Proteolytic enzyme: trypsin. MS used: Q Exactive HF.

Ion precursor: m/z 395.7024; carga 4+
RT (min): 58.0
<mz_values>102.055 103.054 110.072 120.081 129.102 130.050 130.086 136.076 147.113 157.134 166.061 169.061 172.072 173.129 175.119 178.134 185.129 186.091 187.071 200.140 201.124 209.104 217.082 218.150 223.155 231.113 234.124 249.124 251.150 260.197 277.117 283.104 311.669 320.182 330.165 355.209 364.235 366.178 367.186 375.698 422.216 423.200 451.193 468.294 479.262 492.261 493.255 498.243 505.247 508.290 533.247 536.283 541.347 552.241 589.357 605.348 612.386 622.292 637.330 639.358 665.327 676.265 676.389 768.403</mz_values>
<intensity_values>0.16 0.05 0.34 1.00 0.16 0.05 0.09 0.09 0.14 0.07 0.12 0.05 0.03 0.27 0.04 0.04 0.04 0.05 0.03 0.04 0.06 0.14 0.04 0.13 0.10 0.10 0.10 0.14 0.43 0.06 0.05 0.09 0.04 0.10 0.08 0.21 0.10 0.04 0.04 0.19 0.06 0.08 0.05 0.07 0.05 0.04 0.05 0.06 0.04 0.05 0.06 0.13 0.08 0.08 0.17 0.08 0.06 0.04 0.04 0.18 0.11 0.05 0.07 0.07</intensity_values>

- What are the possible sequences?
  LHIDGEFEGNIHAK, probability 99%

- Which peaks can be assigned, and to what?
  120.081 (imm(F)), 251.150 (b(2)), 110.072 (imm(H)), 355.209 (y(3)), 375.698 (y(7)-H2O 2+), 639.358 (y(6)), 102.055 (imm(E)), 129.102 (y(1)-H2O), 147.113 (y(1)), 249.124 (int EF-CO), 209.104 (int HA), 536.283 (b(5)), 218.150 (y(2)), 665.327 (b(6)), 223.155 (a(2)), 364.235 (b(3)), 320.182 (y(6) 2+), 130.086 (y(1)-NH3), 423.200 (int HIDG), 468.294 (y(4)), 768.403 (y(7)), 422.216 (int GNIH), 201.124 (y(2)-NH3), 508.290 (a(5)), 479.262 (b(4)), 169.061 (int GE-H2O), 277.117 (int EF), 637.330 (a(6)), 311.669 (y(6)-NH3 2+), 200.140 (y(2)-H2O), 366.178 (int HID), 187.071 (int GE), 172.072 (int GN)

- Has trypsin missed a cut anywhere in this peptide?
  No, none.